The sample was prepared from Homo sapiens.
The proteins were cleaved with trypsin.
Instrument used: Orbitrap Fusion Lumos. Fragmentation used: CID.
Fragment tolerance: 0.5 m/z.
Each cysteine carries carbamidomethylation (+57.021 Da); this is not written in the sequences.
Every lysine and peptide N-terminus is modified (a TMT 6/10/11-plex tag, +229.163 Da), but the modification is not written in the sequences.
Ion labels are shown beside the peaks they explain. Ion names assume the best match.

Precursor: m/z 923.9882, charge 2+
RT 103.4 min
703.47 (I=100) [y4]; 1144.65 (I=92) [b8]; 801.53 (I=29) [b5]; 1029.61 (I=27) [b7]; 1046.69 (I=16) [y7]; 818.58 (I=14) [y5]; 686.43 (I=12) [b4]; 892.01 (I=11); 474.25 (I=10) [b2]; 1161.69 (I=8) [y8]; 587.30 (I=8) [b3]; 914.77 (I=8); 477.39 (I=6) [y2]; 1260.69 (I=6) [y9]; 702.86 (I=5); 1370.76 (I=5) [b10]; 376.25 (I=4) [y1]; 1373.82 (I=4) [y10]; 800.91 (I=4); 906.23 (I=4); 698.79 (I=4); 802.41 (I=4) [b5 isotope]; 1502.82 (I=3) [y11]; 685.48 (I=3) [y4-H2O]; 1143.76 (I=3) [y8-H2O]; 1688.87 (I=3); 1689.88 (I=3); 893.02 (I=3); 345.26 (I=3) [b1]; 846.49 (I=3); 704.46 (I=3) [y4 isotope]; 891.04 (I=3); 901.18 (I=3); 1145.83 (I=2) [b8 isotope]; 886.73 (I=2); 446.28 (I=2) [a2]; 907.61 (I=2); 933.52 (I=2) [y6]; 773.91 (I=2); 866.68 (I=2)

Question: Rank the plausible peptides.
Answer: DEIVDIDDPETK (prob. 0.99)

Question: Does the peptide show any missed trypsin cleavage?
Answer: No.

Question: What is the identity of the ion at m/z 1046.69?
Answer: m/z 1046.69 is labelled y7, which refers to the last 7 residues (IDDPETK), charge 1+.